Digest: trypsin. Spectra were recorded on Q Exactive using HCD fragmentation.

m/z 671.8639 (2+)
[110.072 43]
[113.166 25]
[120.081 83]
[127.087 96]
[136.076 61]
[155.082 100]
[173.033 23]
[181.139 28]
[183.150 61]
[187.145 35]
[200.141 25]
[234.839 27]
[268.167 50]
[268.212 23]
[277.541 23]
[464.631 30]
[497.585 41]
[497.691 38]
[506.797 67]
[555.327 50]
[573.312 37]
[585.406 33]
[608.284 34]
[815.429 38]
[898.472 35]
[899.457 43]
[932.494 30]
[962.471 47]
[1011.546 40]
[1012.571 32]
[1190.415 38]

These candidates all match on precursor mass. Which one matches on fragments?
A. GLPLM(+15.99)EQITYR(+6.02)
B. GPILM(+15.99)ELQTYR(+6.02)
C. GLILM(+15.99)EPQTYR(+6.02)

GPILM(+15.99)ELQTYR(+6.02), option B. Matched ions (b and y): 5 for A, 7 for B and 3 for C.

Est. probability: 99%
Annotated peaks: 155.082 b2, 127.087 a2, 136.076 Y immonium, 268.167 b3, 962.471 y7, 815.429 y6, 573.312 y4, 898.472 b8, 181.139 y1